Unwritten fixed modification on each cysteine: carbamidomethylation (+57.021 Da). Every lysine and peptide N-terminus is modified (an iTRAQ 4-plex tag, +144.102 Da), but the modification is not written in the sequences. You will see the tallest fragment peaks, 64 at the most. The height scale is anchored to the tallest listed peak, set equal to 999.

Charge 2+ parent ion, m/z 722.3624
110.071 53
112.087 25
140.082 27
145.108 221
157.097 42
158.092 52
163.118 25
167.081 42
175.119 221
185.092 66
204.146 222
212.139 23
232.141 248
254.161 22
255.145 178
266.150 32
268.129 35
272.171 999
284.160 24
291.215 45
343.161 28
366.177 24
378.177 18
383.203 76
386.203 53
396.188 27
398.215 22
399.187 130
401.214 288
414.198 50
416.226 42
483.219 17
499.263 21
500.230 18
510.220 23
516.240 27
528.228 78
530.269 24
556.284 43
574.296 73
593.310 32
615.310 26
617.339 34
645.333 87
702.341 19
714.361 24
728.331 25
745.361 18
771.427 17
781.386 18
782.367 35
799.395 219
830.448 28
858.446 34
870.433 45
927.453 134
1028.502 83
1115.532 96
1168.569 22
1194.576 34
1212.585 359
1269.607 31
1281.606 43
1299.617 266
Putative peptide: SPSTGAPSVDEPR [very high, 99%]
Molecular formula: C57[13C]3H98N17[15N]O23
Share of listed intensity explained: 83%
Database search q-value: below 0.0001
From protein: Cytosolic 5'-nucleotidase 1B (Nt5c1b, Q91YE9)
Neutral mass: 1442.710 Da
Peaks accounted for: y(2) (272.171), y(12) (1212.585), y(3) (401.214), b(1) (232.141), a(1) (204.146), y(1) (175.119), intact tag (145.108), y(7) (799.395), y(2)-NH3 (255.145), y(9) (927.453), internal PSVD (399.187), y(11) (1115.532), b(6) (645.333), y(10) (1028.502), internal PSVDE (528.228), y(3)-H2O (383.203), b(5) (574.296), internal PS (185.092), y(1)-NH3 (158.092), internal PSTGA (414.198), y(8) (870.433), b(5)-H2O (556.284), internal PS-H2O (167.081), internal PS-CO (157.097), b(3) (416.226), y(7)-NH3 (782.367), a(6) (617.339), y(12)-H2O (1194.576), internal PSV-H2O (266.150), b(12) (1269.607), y(6)-NH3++ (343.161), y(4) (516.240), y(5) (615.310), imm R-NH3 (112.087), internal PSV (284.160), y(2)-H2O (254.161), b(3)-H2O (398.215), b(4)-H2O (499.263), y(6) (702.341), y(7)-H2O (781.386)

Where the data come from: Source species: Mus musculus. Sample details: material: sperm; itraq mix: Cmtm4 knockout and wild type. Digestion: trypsin. Instrument of acquisition: Q Exactive.